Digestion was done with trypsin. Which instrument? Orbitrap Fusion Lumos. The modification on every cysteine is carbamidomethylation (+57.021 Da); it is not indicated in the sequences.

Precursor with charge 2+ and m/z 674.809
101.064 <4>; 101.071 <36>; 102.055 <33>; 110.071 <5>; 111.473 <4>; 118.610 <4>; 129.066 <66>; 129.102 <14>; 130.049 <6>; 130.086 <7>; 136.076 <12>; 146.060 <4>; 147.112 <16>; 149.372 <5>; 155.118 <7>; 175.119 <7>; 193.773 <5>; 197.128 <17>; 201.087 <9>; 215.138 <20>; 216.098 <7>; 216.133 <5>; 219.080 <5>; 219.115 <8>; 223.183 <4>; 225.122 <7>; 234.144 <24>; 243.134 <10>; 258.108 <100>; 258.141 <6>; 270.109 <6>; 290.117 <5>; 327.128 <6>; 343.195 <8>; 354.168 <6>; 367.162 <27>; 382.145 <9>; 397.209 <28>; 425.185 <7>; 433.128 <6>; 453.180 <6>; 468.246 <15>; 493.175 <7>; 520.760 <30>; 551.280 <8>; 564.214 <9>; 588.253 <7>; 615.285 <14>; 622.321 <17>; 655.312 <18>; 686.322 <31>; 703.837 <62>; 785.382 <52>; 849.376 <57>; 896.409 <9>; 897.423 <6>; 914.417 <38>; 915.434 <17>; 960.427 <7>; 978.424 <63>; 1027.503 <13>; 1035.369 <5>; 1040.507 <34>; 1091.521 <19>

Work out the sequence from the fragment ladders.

Since the precursor at m/z 674.809 has charge 2+, its neutral mass is 1347.603 Da.

In the y series, reading runs from the C-terminus and begins at water plus a proton (19.018):
y1 147.112: +128.094 = K
y2 234.144: +87.032 = S
y3 397.209: +163.065 = Y
y4 468.246: +71.037 = A
y5 615.285: +147.039 = M(+15.99)
y6 686.322: +71.037 = A
y7 849.376: +163.054 = Y
y8 978.424: +129.048 = E
y9 1091.521: +113.097 = L/I
Difference between MH+ and the last y ion: 257.09 = possibly C(+57.02) + P, or E + Q

The b ladder begins at 1.007 (a proton) and is read from the N-terminus:
b? 129.066: +128.059 = possibly Q, or A + G
b? 258.108: +129.042 = E

Sequence with mass gaps: [128.059]ELEYAM(+15.99)AYSK. Leu and Ile weigh the same, so both are written L.

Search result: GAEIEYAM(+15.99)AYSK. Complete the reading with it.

128.059 Da is GA, whose residues add up to 128.059.
Whole peptide: calculated 1347.602 Da, measured 1347.603.

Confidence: 0.99
Fragment assignments: b3 at 258.108 | b2 at 129.066 | y8 at 978.424 | y7 at 849.376 | y7-CH4SO at 785.382 | a2 at 101.071 | E immonium at 102.055 | y6 at 686.322 | y3 at 397.209 | y2 at 234.144 | EI-CO internal at 215.138 | y9 at 1091.521 | y6-CH4SO at 622.321 | y1 at 147.112 | y4 at 468.246 | y5 at 615.285 | y1-H2O at 129.102 | y9-CH4SO at 1027.503 | Y immonium at 136.076 | EI internal at 243.134 | YAM(+15.99) internal at 382.145 | AE internal at 201.087 | y5-CH4SO at 551.280 | y1-NH3 at 130.086 | EI-H2O internal at 225.122 | y8-H2O at 960.427 | YAM(+15.99)A internal at 453.180 | AM(+15.99)A internal at 290.117 | y2-H2O at 216.133 | AM(+15.99) internal at 219.080